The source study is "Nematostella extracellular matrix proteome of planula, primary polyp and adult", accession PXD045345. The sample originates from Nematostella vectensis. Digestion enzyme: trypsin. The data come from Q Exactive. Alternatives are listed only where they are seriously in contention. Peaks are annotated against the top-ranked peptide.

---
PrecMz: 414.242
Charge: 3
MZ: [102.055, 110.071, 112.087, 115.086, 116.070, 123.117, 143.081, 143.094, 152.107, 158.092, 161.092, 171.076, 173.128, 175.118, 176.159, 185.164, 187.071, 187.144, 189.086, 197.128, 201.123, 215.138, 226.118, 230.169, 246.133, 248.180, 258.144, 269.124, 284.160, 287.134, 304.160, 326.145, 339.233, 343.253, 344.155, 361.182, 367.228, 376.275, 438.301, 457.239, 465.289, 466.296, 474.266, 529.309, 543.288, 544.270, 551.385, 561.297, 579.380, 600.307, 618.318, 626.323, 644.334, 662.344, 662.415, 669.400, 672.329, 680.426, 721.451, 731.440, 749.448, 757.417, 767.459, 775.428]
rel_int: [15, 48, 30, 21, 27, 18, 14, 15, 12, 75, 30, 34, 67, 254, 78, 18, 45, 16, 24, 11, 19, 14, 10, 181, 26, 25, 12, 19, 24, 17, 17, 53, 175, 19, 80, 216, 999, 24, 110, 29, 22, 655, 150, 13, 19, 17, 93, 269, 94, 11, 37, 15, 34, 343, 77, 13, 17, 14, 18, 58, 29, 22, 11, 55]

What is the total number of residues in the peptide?
A total of 9 residues.

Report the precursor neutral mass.
1239.704 Da; that is (m/z − 1.00728) times 3.

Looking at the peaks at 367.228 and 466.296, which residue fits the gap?
The spacing of 99.068 matches valine (V), whose residue mass is 99.068.

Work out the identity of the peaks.
  102.055 imm(E)
  110.071 imm(H)
  112.087 imm(R-NH3)
  158.092 y_1-NH3+
  161.092 int. TS-CO
  171.076 int. TS-H2O
  173.128 int. SL-CO
  175.118 y_1+
  187.071 int. GE
  187.144 int. LT-CO
  189.086 int. TS
  197.128 int. LT-H2O
  201.123 int. SL
  215.138 int. LT
  230.169 cleaved tag
  258.144 int. SLG
  287.134 y_2-NH3+
  304.160 y_2+
  339.233 a_1+
  344.155 y_3-NH3+
  361.182 y_3+
  367.228 b_1+
  438.301 a_2+
  457.239 y_4-NH3+
  466.296 b_2+
  474.266 y_4+
  543.288 y_5-H2O+
  544.270 y_5-NH3+
  551.385 a_3+
  561.297 y_5+
  579.380 b_3+
  644.334 y_6-H2O+
  662.344 y_6+
  662.415 b_4-H2O+
  680.426 b_4+
  749.448 b_5-H2O+
  757.417 y_7-H2O+
  767.459 b_5+
  775.428 y_7+

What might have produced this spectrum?
[TMT6plex]-HVLTSLGER [strong]

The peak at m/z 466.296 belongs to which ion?
m/z 466.296 represents b_2+, namely the first 2 residues (HV), charge 1+.

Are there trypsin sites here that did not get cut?
None.